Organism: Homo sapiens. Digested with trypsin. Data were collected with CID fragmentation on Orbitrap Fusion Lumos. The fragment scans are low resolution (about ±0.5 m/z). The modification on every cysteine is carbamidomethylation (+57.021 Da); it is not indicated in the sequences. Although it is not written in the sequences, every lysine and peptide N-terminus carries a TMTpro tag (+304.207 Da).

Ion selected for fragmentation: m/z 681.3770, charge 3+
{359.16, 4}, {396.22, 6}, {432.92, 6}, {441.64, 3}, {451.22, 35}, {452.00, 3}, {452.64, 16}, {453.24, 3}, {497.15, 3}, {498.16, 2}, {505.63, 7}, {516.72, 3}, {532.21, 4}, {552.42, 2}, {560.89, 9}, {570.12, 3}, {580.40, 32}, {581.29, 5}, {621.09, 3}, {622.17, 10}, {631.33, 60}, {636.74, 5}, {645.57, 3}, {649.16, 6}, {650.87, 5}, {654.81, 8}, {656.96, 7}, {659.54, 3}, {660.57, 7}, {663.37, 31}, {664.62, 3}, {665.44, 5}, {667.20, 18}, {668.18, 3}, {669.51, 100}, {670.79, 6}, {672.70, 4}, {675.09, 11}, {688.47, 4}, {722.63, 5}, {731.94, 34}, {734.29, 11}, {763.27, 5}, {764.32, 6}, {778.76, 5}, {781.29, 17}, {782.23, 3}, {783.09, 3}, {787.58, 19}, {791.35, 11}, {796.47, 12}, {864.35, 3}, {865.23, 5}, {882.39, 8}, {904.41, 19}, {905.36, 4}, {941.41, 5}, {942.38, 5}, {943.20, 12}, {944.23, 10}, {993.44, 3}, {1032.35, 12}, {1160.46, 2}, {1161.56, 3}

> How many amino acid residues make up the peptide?
Length: 13 residues.

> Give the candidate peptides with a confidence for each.
* NIMAGLQQTNSEK, probability 99%

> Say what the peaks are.
* 451.22 = y1
* 580.40 = y2
* 667.20 = y3
* 781.29 = y4
* 882.39 = y5
* 441.64 = y5++
* 505.63 = y6++
* 654.81 = y9++
* 532.21 = b2
* 663.37 = b3
* 734.29 = b4
* 791.35 = b5
* 904.41 = b6
* 452.64 = b6++
* 1032.35 = b7
* 516.72 = b7++
* 1160.46 = b8
* 631.33 = b9++
* 731.94 = b11++
* 796.47 = b12++
* 764.32 = y4-NH3
* 864.35 = y5-H2O
* 993.44 = y6-NH3
* 560.89 = y7-H2O++
* 622.17 = b9-H2O++
* 787.58 = b12-H2O++
* 581.29 = y2 iso1
* 668.18 = y3 iso1
* 782.23 = y4 iso1
* 905.36 = b6 iso1

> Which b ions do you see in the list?
b2, b3, b4, b5, b6, b7, b8, b9, b11 and b12.

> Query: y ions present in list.
y1, y2, y3, y4, y5, y6 and y9.